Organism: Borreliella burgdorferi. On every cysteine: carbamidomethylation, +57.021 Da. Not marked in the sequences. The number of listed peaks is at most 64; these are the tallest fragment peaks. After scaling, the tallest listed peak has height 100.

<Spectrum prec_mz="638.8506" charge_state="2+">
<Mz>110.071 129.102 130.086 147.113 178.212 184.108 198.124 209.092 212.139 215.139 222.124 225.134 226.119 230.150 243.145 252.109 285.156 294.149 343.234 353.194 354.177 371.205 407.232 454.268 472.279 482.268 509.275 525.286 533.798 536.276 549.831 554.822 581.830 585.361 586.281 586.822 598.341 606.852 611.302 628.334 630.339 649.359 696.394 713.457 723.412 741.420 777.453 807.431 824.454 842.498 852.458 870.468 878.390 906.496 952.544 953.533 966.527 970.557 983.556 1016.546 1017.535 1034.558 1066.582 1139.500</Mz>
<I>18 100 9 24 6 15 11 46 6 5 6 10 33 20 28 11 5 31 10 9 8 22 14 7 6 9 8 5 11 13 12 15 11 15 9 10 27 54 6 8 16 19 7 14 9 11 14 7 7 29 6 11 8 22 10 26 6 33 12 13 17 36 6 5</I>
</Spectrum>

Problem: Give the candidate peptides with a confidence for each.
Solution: NKQEKLELM(+15.99)K, very strong, 99%

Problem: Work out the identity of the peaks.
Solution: y1-H2O 129.102 | y1-NH3 130.086 | y1 147.113 | b2-H2O 225.134 | b2-NH3 226.119 | y2-CH4SO 230.150 | b2 243.145 | y2 294.149 | y3-CH4SO 343.234 | b3-H2O 353.194 | b3-NH3 354.177 | b3 371.205 | y3 407.232 | y4-CH4SO 472.279 | y4 536.276 | y9-CH4SO 2+ 549.831 | y9 2+ 581.830 | y5-CH4SO 585.361 | parent-CH4SO 2+ 606.852 | parent-NH3 2+ 630.339 | y5 649.359 | y6-CH4SO 713.457 | b6-H2O 723.412 | b6 741.420 | y6 777.453 | y7-CH4SO 842.498 | b7-H2O 852.458 | b7 870.468 | y7 906.496 | b8-NH3 966.527 | y8-CH4SO 970.557 | b8 983.556 | y8-H2O 1016.546 | y8-NH3 1017.535 | y8 1034.558 | b9-CH4SO 1066.582

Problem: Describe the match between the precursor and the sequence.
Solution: Error in ppm: +0.8 (calculated m/z 638.8501).

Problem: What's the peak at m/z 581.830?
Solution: The ion at m/z 581.830 is y9 2+, corresponding to the last 9 residues (KQEKLELMK), charge 2+.